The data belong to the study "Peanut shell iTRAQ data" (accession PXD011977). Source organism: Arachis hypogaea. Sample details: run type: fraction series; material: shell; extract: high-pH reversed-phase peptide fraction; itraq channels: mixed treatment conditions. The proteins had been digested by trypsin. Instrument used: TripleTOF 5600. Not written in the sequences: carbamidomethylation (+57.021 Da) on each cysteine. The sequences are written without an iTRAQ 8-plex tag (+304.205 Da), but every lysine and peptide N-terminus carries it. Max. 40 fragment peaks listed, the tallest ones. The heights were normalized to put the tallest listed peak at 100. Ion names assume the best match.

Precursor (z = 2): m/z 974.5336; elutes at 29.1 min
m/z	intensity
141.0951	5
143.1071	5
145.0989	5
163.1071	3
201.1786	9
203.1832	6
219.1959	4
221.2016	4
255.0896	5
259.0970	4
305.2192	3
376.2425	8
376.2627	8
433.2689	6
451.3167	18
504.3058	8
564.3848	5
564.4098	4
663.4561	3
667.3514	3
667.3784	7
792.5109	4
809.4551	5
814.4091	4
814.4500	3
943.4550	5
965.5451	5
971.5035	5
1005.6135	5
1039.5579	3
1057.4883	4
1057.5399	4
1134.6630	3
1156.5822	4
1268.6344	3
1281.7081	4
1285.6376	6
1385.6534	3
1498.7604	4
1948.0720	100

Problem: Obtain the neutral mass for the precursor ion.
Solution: By the relation M = (m/z − 1.00728) × 2, M is 1947.053 Da.

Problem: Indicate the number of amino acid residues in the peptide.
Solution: The peptide is 12 residues long.

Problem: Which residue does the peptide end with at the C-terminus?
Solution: Lysine, written K.

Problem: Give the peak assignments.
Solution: 451.32 is y1 | 564.41 is y2 | 663.46 is y3 | 792.51 is y4 | 1005.61 is y6 | 1134.66 is y7 | 1281.71 is y8 | 376.24 is b1 | 433.27 is b2 | 504.31 is b3 | 667.38 is b4 | 814.45 is b5 | 943.46 is b6 | 1057.54 is b7 | 1156.58 is b8 | 1285.64 is b9 | 1498.76 is y10-NH3 | 1268.63 is b9-NH3 | 965.55 is parent-H2O++ | 1948.07 is parent

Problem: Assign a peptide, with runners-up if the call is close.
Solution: AGAYFENVEVIK
Probability: 99%

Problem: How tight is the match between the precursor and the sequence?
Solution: Computed m/z 974.5536, giving -20.5 ppm error.

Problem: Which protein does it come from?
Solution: Pectinesterase (Ahy_B06g080590, A0A444YIK7), residues 154 to 165 (not unique: other genes encoding it, 1).